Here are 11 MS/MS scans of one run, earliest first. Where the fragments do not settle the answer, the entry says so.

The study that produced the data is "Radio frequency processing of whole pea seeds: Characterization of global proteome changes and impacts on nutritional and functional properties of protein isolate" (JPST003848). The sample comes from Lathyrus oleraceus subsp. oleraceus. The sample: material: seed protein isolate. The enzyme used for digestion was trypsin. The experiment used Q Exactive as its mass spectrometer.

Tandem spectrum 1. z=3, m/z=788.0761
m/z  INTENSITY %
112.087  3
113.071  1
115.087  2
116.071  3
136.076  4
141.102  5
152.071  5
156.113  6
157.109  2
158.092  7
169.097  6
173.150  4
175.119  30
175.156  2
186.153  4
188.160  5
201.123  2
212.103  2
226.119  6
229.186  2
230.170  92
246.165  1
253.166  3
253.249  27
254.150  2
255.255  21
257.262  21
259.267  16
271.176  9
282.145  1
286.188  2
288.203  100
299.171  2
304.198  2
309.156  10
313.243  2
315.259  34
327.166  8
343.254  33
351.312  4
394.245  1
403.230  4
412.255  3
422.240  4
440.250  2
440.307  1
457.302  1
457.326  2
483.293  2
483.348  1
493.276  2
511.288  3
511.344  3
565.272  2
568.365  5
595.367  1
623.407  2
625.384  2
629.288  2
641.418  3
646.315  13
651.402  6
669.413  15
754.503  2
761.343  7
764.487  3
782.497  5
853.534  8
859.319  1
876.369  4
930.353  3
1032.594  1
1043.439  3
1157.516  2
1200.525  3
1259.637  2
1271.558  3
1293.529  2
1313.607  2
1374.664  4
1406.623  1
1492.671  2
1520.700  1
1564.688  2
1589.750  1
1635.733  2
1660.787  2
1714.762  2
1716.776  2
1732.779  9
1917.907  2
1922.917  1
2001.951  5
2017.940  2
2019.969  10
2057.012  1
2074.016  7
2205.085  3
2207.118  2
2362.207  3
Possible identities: unknown

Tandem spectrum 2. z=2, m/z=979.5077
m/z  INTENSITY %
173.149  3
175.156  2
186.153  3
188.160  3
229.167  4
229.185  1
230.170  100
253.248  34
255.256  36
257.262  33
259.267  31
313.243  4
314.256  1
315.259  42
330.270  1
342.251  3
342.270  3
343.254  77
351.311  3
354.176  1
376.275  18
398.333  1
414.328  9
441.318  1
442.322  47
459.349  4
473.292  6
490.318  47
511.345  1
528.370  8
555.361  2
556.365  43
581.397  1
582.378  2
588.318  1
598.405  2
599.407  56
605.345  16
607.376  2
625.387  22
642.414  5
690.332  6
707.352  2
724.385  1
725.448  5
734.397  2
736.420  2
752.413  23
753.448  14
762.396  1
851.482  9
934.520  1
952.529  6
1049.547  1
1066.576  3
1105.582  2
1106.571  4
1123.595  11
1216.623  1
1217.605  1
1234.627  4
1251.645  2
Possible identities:
- [+229.1629]-IVNC[+47.9847]QGNTVFDNK[+229.1629] (confidence 0.40)
- something unlisted (confidence 0.60)
Annotated peaks:
230.170 tag ion
315.259 a1
343.254 b1
376.275 y1
414.328 a2
442.322 b2
473.292 y2-NH3
490.318 y2
528.370 a3
556.365 b3
588.318 y3-NH3
605.345 y3
690.332 b4-NH3
707.352 b4
734.397 y4-H2O
752.413 y4
851.482 y5
934.520 y6-H2O
952.529 y6
1049.547 y7-NH3
1066.576 y7
1105.582 y8-H2O
1106.571 y8-NH3
1123.595 y8
1234.627 y9-NH3
1251.645 y9

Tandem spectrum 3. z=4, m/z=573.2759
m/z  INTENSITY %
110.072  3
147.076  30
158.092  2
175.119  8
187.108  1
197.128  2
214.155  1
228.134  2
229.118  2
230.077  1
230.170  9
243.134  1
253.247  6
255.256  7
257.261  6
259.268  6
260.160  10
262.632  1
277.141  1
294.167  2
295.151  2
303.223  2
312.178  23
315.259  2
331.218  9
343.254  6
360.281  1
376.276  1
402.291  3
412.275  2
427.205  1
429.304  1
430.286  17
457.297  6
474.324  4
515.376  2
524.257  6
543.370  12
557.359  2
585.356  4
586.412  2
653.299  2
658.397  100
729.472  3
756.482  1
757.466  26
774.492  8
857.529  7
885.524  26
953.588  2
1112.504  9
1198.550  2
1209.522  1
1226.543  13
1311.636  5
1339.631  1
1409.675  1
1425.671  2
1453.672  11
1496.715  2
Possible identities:
- [TMT6plex]-LNQC[Methylthio]QLDNINALEPDHR with a sodium ion in place of a proton (+21.982 Da); the site is not settled (confidence 0.40)
- something unlisted (confidence 0.60)
Annotated peaks:
110.072 Imm-H
158.092 y1-NH3
175.119 y1
230.170 tag ion
262.632 y4²⁺
294.167 y2-H2O
295.151 y2-NH3
312.178 y2
315.259 a1
343.254 b1
427.205 y3
429.304 a2
457.297 b2
524.257 y4
557.359 a3
585.356 b3
653.299 y5
1112.504 b7
1198.550 a8
1209.522 b8-NH3
1226.543 b8
1311.636 a9
1339.631 b9
1425.671 a10
1453.672 b10

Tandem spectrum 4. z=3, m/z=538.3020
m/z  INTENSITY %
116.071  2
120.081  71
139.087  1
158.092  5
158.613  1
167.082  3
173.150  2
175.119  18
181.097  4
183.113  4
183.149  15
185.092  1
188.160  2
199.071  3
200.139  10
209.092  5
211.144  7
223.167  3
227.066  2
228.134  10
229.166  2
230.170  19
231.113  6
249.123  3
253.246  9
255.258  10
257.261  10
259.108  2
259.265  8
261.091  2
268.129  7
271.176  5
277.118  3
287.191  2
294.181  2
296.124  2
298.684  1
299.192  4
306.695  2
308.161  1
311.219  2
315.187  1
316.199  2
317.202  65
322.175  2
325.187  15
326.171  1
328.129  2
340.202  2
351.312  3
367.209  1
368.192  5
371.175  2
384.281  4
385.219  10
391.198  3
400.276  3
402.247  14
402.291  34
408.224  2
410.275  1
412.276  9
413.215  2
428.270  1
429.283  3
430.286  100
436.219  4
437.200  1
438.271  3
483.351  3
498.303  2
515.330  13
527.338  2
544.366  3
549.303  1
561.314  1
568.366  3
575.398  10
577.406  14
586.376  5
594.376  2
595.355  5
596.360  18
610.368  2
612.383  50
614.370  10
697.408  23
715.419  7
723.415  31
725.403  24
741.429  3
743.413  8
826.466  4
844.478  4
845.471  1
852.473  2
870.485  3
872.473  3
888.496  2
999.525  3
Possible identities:
- [TMT6plex]-SLPSEFE[Dehydrated]PINLR (confidence 0.60)
- [TMT6plex]-SLPSE[Dehydrated]FEPINLR (confidence 0.15)
- [TMT6plex]-SLPS[Dehydrated]EFEPINLR (confidence 0.05)
- something unlisted (confidence 0.20)
Annotated peaks (top candidate):
120.081 Imm-F
158.092 y1-NH3
167.082 int. PS-H2O
175.119 y1
181.097 int. E[Dehydrated]P-CO
183.149 int. LP-CO
185.092 int. PS
200.139 int. IN-CO
209.092 int. E[Dehydrated]P
211.144 int. LP
228.134 int. IN
230.170 tag ion
231.113 int. FE[Dehydrated]-CO
249.123 int. EF-CO
259.108 int. FE[Dehydrated]
271.176 y2-NH3
277.118 int. EF
306.695 y5²⁺
317.202 b1
322.175 int. E[Dehydrated]PI
325.187 int. PIN
385.219 y3-NH3
402.247 y3
402.291 a2
412.276 b2-H2O
430.286 b2
436.219 int. E[Dehydrated]PIN
438.271 int. PINL
498.303 y4-NH3
515.330 y4
527.338 b3
586.376 a4
595.355 y5-NH3
596.360 b4-H2O
612.383 y5
614.370 b4
715.419 a5
723.415 y6
725.403 b5-H2O
743.413 b5
852.473 y7-H2O
870.485 y7
872.473 b6-H2O
999.525 y8

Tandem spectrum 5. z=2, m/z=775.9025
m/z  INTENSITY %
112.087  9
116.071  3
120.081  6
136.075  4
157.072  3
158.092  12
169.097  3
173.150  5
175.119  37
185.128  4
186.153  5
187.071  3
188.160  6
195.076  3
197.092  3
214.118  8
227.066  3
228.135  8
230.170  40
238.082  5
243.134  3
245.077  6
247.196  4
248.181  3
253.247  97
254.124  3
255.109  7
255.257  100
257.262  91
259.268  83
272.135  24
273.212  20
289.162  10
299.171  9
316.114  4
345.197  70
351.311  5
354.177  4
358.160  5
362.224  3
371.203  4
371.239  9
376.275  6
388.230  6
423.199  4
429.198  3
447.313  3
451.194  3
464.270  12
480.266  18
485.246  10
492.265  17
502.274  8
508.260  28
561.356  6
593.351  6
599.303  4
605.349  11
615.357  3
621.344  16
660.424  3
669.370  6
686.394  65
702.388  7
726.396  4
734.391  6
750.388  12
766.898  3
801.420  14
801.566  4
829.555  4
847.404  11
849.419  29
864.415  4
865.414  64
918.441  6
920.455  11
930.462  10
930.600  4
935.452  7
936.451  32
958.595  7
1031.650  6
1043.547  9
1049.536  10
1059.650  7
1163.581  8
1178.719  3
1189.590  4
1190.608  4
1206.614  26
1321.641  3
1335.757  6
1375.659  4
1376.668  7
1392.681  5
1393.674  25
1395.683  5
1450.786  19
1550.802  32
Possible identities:
- [TMT6plex]-DYLEDALNVNR (confidence 0.75)
- something unlisted (confidence 0.25)
Annotated peaks:
112.087 Imm-R-NH3
136.075 Imm-Y
158.092 y1-NH3
175.119 y1
230.170 tag ion
272.135 y2-NH3
289.162 y2
299.171 int. ALN
316.114 int. EDA
345.197 b1
358.160 int. LED
371.203 y3-NH3
388.230 y3
429.198 int. LEDA
480.266 a2
485.246 y4-NH3
502.274 y4
508.260 b2
593.351 a3
615.357 y5
621.344 b3
669.370 y6-NH3
686.394 y6
750.388 b4
766.898 parent-H2O²⁺
801.420 y7
847.404 b5-H2O
865.414 b5
918.441 b6-H2O
930.462 y8
936.451 b6
1043.547 y9
1049.536 b7
1163.581 b8
1189.590 y10-NH3
1206.614 y10
1550.802 parent

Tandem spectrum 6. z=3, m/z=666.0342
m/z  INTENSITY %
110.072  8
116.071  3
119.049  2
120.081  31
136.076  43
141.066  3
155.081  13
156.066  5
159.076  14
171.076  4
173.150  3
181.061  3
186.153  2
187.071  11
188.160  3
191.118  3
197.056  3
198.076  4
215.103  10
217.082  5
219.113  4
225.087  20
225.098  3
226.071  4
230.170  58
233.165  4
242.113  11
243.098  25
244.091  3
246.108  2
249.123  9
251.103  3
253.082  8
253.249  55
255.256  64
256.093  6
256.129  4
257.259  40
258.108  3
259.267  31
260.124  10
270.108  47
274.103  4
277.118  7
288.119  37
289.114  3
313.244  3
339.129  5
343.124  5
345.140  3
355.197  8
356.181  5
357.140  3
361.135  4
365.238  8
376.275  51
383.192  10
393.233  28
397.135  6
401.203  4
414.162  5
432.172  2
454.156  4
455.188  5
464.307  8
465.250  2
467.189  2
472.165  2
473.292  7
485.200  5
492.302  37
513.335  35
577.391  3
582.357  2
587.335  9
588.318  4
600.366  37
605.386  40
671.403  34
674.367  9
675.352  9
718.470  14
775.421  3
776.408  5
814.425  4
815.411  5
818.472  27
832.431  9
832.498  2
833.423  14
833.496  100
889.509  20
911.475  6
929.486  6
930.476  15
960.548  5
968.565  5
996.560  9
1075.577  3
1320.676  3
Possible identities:
- [TMT6plex]-YVLLDYAPGTSND[Dehydrated]K[TMT6plex] (confidence 0.55)
- [TMT6plex]-YVLLDYAPGT[Dehydrated]SNDK[TMT6plex] (confidence 0.25)
- [TMT6plex]-YVLLDYAPGTS[Dehydrated]NDK[TMT6plex] (confidence 0.05)
Annotated peaks (top candidate):
136.076 Imm-Y
230.170 tag ion
246.108 int. GTS
256.129 int. PGT
365.238 a1
376.275 y1
393.233 b1
464.307 a2
465.250 y7²⁺
473.292 y2
492.302 b2
577.391 a3
587.335 y3
605.386 b3
674.367 y4
718.470 b4
775.421 y5
814.425 y6-H2O
815.411 y6-NH3
832.431 y6
833.496 b5
911.475 y7-H2O
929.486 y7
968.565 a6
996.560 b6

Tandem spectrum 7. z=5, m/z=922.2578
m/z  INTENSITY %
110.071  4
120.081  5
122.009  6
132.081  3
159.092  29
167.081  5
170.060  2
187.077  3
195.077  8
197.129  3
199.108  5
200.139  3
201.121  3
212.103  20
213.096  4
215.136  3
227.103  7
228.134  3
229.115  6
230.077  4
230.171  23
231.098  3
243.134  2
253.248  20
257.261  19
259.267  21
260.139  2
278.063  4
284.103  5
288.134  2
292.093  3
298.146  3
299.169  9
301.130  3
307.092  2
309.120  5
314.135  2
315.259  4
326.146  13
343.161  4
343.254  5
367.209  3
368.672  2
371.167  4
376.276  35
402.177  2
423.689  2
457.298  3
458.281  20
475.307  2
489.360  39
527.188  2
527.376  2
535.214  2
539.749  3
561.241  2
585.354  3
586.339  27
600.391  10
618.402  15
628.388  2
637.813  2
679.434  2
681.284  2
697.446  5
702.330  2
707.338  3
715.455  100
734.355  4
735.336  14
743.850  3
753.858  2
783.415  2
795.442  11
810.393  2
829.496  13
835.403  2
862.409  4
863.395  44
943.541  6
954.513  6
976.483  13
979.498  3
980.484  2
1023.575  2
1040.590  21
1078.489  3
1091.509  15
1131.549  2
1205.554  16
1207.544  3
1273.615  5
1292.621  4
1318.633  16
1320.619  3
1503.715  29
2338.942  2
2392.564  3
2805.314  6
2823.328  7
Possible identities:
- [+229.1629]-LN[+0.9840]QC[+45.9877]QLDNINALEPDHRVESEAGLTETWNPNNPELK[+229.1629] (confidence 0.80)
- [+229.1629]-LNQ[+0.9840]C[+45.9877]QLDNINALEPDHRVESEAGLTETWNPNNPELK[+229.1629] (confidence 0.05)
- something unlisted (confidence 0.15)
Annotated peaks (top candidate):
110.071 Imm-H
159.092 Imm-W
199.108 int. EP-CO
200.139 int. NI-CO
212.103 int. NP
227.103 int. EP
228.134 int. NI
230.077 int. DN
230.171 tag ion
231.098 int. TE
243.134 int. LE
260.139 int. TW-CO
278.063 int. QC[+45.9877]
288.134 int. TW
299.169 int. INA
301.130 int. WN
315.259 a1
326.146 int. NPN
343.161 int. LDN
343.254 b1
376.276 y1
402.177 int. TWN
458.281 b2
489.360 y2
586.339 b3
600.391 y3-H2O
618.402 y3
697.446 y4-H2O
707.338 a4
715.455 y4
734.355 int. PDHRVE
735.336 b4
829.496 y5
835.403 a5
863.395 b5
943.541 y6
976.483 b6
1023.575 y7-NH3
1040.590 y7
1091.509 b7
1205.554 b8
1318.633 b9
1503.715 b11
2805.314 b23-H2O
2823.328 b23

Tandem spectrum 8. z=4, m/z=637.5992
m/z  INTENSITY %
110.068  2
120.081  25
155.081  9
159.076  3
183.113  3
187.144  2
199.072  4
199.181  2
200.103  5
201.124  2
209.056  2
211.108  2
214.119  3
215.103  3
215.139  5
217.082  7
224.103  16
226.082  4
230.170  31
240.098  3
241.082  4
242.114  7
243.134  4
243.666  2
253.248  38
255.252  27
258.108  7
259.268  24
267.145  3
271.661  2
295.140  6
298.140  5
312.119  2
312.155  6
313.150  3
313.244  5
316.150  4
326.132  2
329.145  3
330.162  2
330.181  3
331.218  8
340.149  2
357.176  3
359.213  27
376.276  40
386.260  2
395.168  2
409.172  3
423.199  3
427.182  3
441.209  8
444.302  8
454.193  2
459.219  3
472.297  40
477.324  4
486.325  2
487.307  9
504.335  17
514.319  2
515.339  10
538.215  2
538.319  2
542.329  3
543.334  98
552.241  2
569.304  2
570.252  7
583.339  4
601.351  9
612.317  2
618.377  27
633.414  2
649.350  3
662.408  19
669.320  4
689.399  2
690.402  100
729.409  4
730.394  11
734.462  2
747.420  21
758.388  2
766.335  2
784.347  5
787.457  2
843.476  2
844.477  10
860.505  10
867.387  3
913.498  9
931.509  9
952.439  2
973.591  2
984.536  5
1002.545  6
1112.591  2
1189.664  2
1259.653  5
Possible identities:
- [TMT6plex]-ELAFPGSAQEVDTILENQK[TMT6plex] (confidence 0.75)
- something unlisted (confidence 0.25)
Annotated peaks:
120.081 Imm-F
155.081 int. PG
159.076 int. SA
187.144 int. TI-CO
199.072 int. DT-H2O
200.103 int. AQ
215.103 int. VD
215.139 int. TI
217.082 int. DT
224.103 int. PGS-H2O
230.170 tag ion
240.098 int. QE-H2O
242.114 int. PGS
243.134 int. LE
258.108 int. QE
298.140 int. VDT-H2O
313.150 int. PGSA
316.150 int. VDT
329.145 int. AQE
331.218 a1
357.176 int. QEV
359.213 b1
376.276 y1
441.209 int. PGSAQ
444.302 a2
472.297 b2
486.325 y2-H2O
504.335 y2
515.339 a3
543.334 b3
570.252 int. PGSAQE
601.351 y3-NH3
618.377 y3
662.408 a4
690.402 b4
729.409 y4-H2O
730.394 y4-NH3
747.420 y4
787.457 b5
843.476 y5-NH3
844.477 b6
860.505 y5
913.498 b7-H2O
931.509 b7
973.591 y6
984.536 b8-H2O
1002.545 b8
1112.591 b9-H2O
1189.664 y8
1259.653 b10

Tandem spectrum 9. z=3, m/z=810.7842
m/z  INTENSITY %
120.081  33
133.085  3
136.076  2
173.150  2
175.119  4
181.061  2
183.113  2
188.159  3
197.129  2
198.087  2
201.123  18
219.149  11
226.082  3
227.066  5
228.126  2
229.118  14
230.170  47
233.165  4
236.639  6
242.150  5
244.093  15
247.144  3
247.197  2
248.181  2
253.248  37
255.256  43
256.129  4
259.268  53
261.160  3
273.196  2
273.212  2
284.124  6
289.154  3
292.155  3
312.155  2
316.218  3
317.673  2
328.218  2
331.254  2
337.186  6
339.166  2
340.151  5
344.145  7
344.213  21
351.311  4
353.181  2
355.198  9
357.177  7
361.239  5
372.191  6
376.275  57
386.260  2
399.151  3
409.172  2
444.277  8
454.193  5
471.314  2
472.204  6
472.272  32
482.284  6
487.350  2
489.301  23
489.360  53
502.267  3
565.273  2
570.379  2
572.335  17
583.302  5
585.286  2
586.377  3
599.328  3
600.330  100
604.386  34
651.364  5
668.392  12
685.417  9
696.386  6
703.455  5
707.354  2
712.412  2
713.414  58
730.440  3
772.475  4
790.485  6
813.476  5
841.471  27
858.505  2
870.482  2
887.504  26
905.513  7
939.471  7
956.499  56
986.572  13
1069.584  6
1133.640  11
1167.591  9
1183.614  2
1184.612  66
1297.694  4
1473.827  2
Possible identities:
- [TMT6plex]-NQQLQDLDLFVN[Ammonia-loss]SVDLK[TMT6plex] (confidence 0.35)
- [TMT6plex]-NQQLQDLDIFVN[Ammonia-loss]SVDIK[TMT6plex] (confidence 0.35)
- something unlisted (confidence 0.30)
Annotated peaks (top candidate):
120.081 Imm-F
201.123 int. DL-CO
219.149 int. FV-CO
229.118 int. DL
230.170 tag ion
233.165 int. LF-CO
242.150 int. QL
244.093 int. QD
247.144 int. FV
261.160 int. LF
284.124 int. VN[Ammonia-loss]S
316.218 a1
344.145 int. DLD
344.213 b1
357.177 int. LQD
376.275 y1
399.151 int. N[Ammonia-loss]SVD
444.277 a2
472.204 int. QDLD
472.272 b2
489.360 y2
572.335 a3
583.302 b3-NH3
586.377 y3-H2O
600.330 b3
604.386 y3
685.417 a4
696.386 b4-NH3
703.455 y4
713.414 b4
772.475 y5-H2O
790.485 y5
813.476 a5
841.471 b5
870.482 y6-NH3
887.504 y6
939.471 b6-NH3
956.499 b6
986.572 y7
1069.584 b7
1133.640 y8
1167.591 b8-NH3
1184.612 b8
1297.694 b9

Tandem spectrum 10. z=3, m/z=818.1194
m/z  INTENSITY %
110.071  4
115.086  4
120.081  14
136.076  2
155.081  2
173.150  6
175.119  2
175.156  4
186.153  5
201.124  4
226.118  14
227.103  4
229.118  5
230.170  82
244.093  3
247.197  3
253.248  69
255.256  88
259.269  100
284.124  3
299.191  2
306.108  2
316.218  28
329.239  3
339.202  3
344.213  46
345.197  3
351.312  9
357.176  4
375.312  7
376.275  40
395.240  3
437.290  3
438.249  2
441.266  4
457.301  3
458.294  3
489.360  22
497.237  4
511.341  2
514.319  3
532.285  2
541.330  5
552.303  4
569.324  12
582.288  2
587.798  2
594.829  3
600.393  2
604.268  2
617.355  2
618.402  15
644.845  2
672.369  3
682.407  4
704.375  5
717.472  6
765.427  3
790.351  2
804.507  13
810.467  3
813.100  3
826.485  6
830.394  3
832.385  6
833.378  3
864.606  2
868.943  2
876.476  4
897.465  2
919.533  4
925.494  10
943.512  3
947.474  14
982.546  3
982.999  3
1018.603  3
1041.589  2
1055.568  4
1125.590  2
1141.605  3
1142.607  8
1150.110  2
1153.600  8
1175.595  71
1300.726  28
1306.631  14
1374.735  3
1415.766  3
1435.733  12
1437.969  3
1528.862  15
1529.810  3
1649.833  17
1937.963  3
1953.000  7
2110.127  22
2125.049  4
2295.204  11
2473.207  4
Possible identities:
- [TMT6plex]-NPQLQDLDIFVNSVEIK[TMT6plex] + a sodium ion in place of a proton (+21.982 Da) (site open) (confidence 0.90)
Annotated peaks:
120.081 Imm-F
230.170 tag ion
316.218 a1
339.202 int. PQL
344.213 b1
376.275 y1
441.266 b2
489.360 y2
541.330 a3
552.303 b3-NH3
569.324 b3
600.393 y3-H2O
604.268 int. PQLQD[Cation:Na]
618.402 y3
682.407 b4
717.472 y4
804.507 y5
810.467 b5
947.474 b6
1175.595 b8
1435.733 b10

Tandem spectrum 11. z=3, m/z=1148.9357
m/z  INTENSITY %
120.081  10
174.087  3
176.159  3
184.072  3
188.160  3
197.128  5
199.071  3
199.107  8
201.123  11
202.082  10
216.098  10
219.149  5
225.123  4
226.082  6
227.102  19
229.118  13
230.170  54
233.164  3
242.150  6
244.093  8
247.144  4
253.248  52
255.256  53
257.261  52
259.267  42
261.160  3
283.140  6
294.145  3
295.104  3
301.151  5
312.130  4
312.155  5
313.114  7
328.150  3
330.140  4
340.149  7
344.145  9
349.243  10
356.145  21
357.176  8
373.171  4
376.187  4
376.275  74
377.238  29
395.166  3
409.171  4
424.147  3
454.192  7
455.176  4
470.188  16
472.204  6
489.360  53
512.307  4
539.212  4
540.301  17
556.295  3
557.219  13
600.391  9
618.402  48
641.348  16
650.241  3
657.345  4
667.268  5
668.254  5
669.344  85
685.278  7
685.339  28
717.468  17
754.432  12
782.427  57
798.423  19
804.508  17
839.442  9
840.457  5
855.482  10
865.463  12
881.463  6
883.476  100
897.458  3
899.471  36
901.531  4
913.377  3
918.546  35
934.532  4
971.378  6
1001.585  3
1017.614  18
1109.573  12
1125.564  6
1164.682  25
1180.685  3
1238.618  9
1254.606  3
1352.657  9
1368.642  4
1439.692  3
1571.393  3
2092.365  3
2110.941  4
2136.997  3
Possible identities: unassigned